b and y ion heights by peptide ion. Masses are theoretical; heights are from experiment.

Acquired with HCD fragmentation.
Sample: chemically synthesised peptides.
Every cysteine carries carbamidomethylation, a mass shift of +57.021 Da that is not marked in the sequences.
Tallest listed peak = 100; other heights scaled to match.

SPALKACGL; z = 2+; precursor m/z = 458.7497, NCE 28
132.1019 = 7 y1
185.0921 = 27 b2
189.1234 = 7 y2
249.1577 = 7 b5++
256.1292 = 17 b3
349.1540 = 5 y3
364.6916 = 1 b7++
366.7073 = 1 y7++
369.2133 = 4 b4
393.2024 = 2 b8++
415.2336 = 100 y8++
420.1911 = 3 y4
497.3082 = 1 b5
548.2861 = 25 y5
568.3453 = 3 b6
661.3702 = 34 y6
728.3760 = 5 b7
732.4073 = 62 y7
785.3975 = 6 b8
829.4600 = 5 y8

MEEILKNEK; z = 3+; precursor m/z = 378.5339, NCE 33
147.1128 = 47 y1
259.6503 = 3 y4++
261.0904 = 20 b2
276.1554 = 19 y2
316.1923 = 11 y5++
372.7343 = 13 y6++
390.1329 = 18 b3
390.1983 = 100 y3
437.2556 = 7 y7++
501.7769 = 7 y8++
518.2933 = 88 y4
631.3774 = 83 y5
744.4614 = 29 y6
873.5040 = 6 y7

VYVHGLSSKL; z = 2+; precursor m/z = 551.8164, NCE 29
132.1019 = 42 y1
260.1969 = 15 y2
263.1390 = 100 b2
347.2289 = 9 y3
362.2074 = 13 b3
371.2163 = 50 y7++
420.7505 = 67 y8++
434.2609 = 13 y4
486.2691 = 30 b9++
499.2664 = 26 b4
502.2822 = 46 y9++
547.3450 = 8 y5
556.2878 = 11 b5
604.3665 = 53 y6
669.3719 = 24 b6
741.4254 = 76 y7
756.4039 = 19 b7
840.4938 = 51 y8
843.4359 = 19 b8
971.5309 = 8 b9
1003.5571 = 9 y9

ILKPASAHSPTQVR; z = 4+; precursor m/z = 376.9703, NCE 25
175.1190 = 5 y1
227.1754 = 3 b2
273.5009 = 2 b8+++
274.1874 = 9 y2
300.6768 = 10 y5++
302.5116 = 2 b9+++
344.1928 = 2 y6++
384.2036 = 8 y11+++
402.2459 = 10 y3
409.7478 = 3 b8++
412.7223 = 5 y7++
426.9019 = 5 y12+++
448.2408 = 1 y8++
453.2638 = 6 b9++
464.5966 = 2 y13+++
491.7569 = 9 y9++
503.2936 = 6 y4
527.2755 = 6 y10++
552.3140 = 1 b11++
575.8018 = 100 y11++
600.3464 = 16 y5
639.8493 = 2 y12++
681.4294 = 1 b7
687.3784 = 10 y6
824.4373 = 6 y7
895.4744 = 1 y8
982.5065 = 2 y9

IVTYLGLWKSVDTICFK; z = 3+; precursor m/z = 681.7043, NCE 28
147.1128 = 3 y1
213.1598 = 29 b2
294.1812 = 6 y2
314.2074 = 5 b3
454.2119 = 10 y3
477.2708 = 2 b4
549.2866 = 4 y9++
567.2960 = 3 y4
590.3548 = 2 b5
642.3263 = 5 y10++
647.3763 = 1 b6
668.3436 = 10 y5
698.8683 = 2 y11++
727.3790 = 21 y12++
783.3705 = 10 y6
783.9211 = 18 y13++
865.4528 = 15 y14++
882.4390 = 4 y7
915.9766 = 100 y15++
965.5108 = 16 y16++
969.4710 = 16 y8
1097.5659 = 8 y9
1283.6453 = 8 y10
1453.7509 = 2 y12

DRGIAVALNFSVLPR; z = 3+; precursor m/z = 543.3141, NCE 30
175.1190 = 7 y1
242.6657 = 1 y4++
272.1717 = 28 y2
286.1818 = 1 y5++
306.6768 = 5 b6++
342.1954 = 21 b7++
359.7159 = 7 y6++
385.2558 = 43 y3
398.7374 = 12 b8++
416.7374 = 2 y7++
442.2408 = 4 b4
455.7589 = 8 b9++
473.2794 = 1 y8++
484.3242 = 55 y4
513.2780 = 19 b5
529.2931 = 16 b10++
571.3562 = 100 y5
572.8091 = 2 b11++
612.3464 = 39 b6
683.3835 = 88 b7
718.4246 = 38 y6
796.4676 = 28 b8
832.4676 = 32 y7
910.5105 = 28 b9
945.5516 = 3 y8
1016.5887 = 2 y9

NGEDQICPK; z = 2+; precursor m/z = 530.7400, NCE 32
147.1128 = 12 y1
172.0717 = 42 b2
244.1656 = 94 y2
301.1143 = 32 b3
323.1731 = 3 y5++
380.6866 = 2 y6++
404.1962 = 95 y3
416.1412 = 9 b4
517.2803 = 48 y4
544.1998 = 4 b5
645.3389 = 30 y5
657.2839 = 3 b6
760.3658 = 100 y6
889.4084 = 26 y7
946.4299 = 28 y8

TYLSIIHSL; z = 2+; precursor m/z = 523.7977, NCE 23
219.1339 = 2 y2
265.1183 = 78 b2
356.1928 = 12 y3
378.2024 = 16 b3
391.7422 = 6 y7++
465.2344 = 4 b4
469.2769 = 12 y4
473.2738 = 3 y8++
578.3184 = 1 b5
582.3610 = 9 y5
669.3930 = 56 y6
782.4771 = 100 y7
828.4614 = 1 b7
945.5404 = 3 y8